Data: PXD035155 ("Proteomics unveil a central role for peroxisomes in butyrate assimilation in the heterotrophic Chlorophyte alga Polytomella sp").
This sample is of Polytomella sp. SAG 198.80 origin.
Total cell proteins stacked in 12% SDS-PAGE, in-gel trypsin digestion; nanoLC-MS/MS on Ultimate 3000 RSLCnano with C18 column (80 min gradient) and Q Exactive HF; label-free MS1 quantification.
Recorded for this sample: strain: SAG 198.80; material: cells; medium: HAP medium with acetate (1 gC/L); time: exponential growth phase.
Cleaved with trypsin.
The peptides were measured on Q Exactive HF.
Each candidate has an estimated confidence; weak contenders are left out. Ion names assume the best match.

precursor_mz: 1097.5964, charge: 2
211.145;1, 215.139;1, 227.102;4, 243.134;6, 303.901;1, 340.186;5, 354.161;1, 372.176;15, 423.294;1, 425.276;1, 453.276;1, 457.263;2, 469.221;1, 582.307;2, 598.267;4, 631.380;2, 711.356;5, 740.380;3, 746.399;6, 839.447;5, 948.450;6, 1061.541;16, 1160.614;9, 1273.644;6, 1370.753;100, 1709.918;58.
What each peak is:
  631.38 y6
  746.40 y7
  948.45 y9
  1061.54 y10
  1160.61 y11
  1370.75 y13
  1709.92 y16
  243.13 b2
  372.18 b3
  582.31 b5
  711.36 b6
  354.16 b3-H2O
  215.14 a2
  211.15 int(IP)
  227.10 int(PE)
  340.19 int(EIP)
  423.29 int(IPLV)
Top hit: IEEIPEIPLVLSDDVQSVAK - 0.99
PTMs: none; Calculated mass: 2193.1780 Da; Backbone bonds with an ion: 11 of 19; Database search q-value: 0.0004; Protein: Large ribosomal subunit protein uL4 C-terminal domain-containing protein (PPAR00522_LOCUS1635, A0A7S0UQD0); Position in protein: 143-162; Measured neutral mass: 2193.178 Da